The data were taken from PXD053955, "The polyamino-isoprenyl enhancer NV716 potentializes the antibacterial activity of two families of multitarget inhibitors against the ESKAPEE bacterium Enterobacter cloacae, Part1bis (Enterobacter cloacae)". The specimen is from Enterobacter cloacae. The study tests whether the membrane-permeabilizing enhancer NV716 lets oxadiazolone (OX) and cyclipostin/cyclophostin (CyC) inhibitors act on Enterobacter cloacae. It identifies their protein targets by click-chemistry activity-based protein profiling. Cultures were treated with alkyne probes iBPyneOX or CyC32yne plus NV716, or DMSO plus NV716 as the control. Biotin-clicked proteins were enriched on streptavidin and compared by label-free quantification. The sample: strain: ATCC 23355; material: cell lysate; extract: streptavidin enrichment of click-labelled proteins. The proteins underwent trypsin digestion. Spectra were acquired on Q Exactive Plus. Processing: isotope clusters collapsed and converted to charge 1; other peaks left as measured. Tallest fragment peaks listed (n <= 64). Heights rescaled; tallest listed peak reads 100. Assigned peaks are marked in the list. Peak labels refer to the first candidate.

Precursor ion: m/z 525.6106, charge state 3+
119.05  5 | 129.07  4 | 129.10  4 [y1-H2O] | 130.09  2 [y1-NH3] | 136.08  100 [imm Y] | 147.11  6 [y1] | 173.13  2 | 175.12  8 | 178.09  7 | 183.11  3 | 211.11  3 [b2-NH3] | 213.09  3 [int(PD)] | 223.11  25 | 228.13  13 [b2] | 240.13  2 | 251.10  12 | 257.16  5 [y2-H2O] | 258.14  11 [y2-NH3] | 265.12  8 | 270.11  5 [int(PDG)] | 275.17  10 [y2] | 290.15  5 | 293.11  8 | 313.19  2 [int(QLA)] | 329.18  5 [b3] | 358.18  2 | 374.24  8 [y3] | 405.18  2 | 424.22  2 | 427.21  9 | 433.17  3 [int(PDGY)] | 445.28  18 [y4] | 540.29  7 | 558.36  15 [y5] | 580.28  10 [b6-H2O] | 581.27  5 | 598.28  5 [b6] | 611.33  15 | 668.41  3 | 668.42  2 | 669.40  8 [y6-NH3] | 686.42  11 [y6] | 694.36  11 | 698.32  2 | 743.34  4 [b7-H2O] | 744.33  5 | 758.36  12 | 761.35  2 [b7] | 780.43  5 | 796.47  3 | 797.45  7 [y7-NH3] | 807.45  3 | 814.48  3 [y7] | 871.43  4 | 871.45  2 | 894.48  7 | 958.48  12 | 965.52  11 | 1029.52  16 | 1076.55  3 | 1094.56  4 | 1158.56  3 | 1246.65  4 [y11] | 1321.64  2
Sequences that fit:
1. LNTPDGYQQLAVQK, very strong, 99%
Chemical formula: C69H111N19O23 | Matched intensity: 52% | Bond coverage: 10 of 13 | Residues the ladder does not order: L1-N2, P4-G6